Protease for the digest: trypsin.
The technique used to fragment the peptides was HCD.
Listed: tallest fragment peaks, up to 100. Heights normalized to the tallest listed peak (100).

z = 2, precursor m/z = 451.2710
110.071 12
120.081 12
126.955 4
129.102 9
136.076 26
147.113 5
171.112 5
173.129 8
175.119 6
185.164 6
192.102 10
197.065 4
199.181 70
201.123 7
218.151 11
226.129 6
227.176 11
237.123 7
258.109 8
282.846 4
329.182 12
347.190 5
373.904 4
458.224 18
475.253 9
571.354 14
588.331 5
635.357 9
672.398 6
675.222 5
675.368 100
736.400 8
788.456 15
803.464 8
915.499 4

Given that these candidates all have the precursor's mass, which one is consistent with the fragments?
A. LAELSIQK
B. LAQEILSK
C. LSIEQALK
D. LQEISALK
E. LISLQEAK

LISLQEAK (E). A count of matched b and y ions gives 2 for A, 2 for B, 4 for C, 2 for D and 8 for E.

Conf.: 0.99
Ions assigned: 129.102 is y_1-H2O, 147.113 is y_1, 199.181 is a_2, 201.123 is y_2-NH3, 218.151 is y_2, 227.176 is b_2, 258.109 is internal-QE, 329.182 is y_3-H2O, 347.190 is y_3, 458.224 is y_4-NH3, 475.253 is y_4, 588.331 is y_5, 675.368 is y_6, 788.456 is y_7